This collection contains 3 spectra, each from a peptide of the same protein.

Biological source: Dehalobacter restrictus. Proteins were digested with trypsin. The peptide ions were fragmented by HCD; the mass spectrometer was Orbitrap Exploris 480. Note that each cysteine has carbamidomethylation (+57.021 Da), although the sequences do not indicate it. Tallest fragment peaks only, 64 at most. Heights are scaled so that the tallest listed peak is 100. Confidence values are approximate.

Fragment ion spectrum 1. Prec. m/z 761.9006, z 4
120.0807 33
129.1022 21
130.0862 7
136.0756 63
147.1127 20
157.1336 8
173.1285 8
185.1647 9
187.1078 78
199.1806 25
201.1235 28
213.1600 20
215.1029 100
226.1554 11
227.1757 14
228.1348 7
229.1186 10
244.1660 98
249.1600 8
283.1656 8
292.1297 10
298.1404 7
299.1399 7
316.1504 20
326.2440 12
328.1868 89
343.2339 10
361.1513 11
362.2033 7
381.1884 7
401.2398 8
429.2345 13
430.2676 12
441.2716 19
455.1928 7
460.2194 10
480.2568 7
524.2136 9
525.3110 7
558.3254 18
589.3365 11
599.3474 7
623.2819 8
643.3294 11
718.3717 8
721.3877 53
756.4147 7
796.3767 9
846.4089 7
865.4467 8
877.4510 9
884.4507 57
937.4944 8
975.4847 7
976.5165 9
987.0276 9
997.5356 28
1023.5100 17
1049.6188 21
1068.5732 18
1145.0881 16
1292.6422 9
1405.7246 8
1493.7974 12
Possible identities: {"DVIISDIGCVVGSHVGPGTLALYYQSVPK": "99%"}
Fragment matches: b2 = 215.1029, y2 = 244.1660, b3 = 328.1868, a2 = 187.1078, imm. Y = 136.0756, y7 = 884.4507, y6 = 721.3877, y8 = 997.5356, internal-IS = 201.1235, internal-II-CO = 199.1806, y1-H2O = 129.1022, internal-VI = 213.1600, internal-ISD = 316.1504, y1 = 147.1127, b4 = 441.2716, y9 = 1068.5732, y5 = 558.3254, y22 2+ = 1145.0881, internal-II = 227.1757, internal-IISD = 429.2345, y14 = 1493.7974, y4 = 430.2676, internal-VII = 326.2440, y2-H2O = 226.1554, b6 = 643.3294, internal-DI = 229.1186, y3 = 343.2339, internal-YQ = 292.1297, internal-VI-CO = 185.1647, y19 2+ = 987.0276, y18 2+ = 937.4944, internal-IS-CO = 173.1285, y1-NH3 = 130.0862, internal-VGSH = 381.1884, b7 = 756.4147, internal-ISD-H2O = 298.1404, internal-YYQ = 455.1928

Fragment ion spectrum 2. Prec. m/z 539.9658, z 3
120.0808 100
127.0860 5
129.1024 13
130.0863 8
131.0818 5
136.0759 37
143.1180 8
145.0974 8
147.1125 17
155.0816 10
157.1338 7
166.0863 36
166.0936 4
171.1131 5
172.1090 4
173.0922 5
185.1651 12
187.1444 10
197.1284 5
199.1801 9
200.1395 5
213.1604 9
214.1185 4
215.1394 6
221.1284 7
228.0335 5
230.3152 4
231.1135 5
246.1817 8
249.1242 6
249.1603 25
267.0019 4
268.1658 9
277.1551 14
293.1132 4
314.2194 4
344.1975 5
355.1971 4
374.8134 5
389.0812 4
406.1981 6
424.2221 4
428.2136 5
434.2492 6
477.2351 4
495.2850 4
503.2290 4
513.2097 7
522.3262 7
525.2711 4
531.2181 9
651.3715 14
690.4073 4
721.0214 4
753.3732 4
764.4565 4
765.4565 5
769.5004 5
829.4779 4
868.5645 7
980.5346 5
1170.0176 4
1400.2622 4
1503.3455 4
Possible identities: {"YIFTIDTLEYLVK": "99%"}
Fragment matches: imm. F = 120.0808, imm. Y = 136.0759, a2 = 249.1603, y1 = 147.1125, y5 = 651.3715, b2 = 277.1551, y1-H2O = 129.1024, internal-LV-CO = 185.1651, internal-TI-CO = 187.1444, internal-LV = 213.1604, y1-NH3 = 130.0863, y2 = 246.1817, internal-FT-CO = 221.1284, y4 = 522.3262, internal-LEY = 406.1981, internal-FT = 249.1242, internal-TI = 215.1394, internal-FT-H2O = 231.1135, internal-TI-H2O = 197.1284, y8 = 980.5346, internal-EY = 293.1132, b4 = 525.2711, b3 = 424.2221, internal-FTID = 477.2351, y6 = 764.4565, b6 = 753.3732

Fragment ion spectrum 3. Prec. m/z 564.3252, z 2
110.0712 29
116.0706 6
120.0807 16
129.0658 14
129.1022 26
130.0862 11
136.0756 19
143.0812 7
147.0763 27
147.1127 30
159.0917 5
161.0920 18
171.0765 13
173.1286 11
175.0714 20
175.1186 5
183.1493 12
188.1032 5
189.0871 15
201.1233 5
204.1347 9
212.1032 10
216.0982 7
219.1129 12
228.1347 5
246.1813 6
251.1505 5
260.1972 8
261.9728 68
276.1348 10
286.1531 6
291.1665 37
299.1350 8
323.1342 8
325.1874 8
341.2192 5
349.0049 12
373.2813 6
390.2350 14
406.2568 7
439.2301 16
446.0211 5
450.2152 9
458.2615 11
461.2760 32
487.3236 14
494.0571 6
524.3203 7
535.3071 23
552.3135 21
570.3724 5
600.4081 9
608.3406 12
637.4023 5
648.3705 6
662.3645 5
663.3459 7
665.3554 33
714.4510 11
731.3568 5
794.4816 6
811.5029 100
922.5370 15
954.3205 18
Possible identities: {"TSQPNLNLLK": "99%"}
Fragment matches: y7 = 811.5029, y1 = 147.1127, y1-H2O = 129.1022, internal-PNLNL = 552.3135, a2 = 161.0920, internal-PNLN = 439.2301, b2 = 189.0871, y8-NH3 = 922.5370, y4 = 487.3236, b2-H2O = 171.0765, y6 = 714.4510, y1-NH3 = 130.0862, y5 = 600.4081, internal-PNL = 325.1874, b3-H2O = 299.1350, y2 = 260.1972, y7 2+ = 406.2568, y7-NH3 = 794.4816, y3 = 373.2813, internal-LNL = 341.2192

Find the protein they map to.
DegV family EDD domain-containing protein (GQ588_07620, A0A857DGR9).

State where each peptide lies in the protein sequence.
TSQPNLNLLK (61-70), YIFTIDTLEYLVK (157-169), DVIISDIGCVVGSHVGPGTLALYYQSVPK (256-284).

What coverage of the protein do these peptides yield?
18% of the protein: 52 of 285 residues.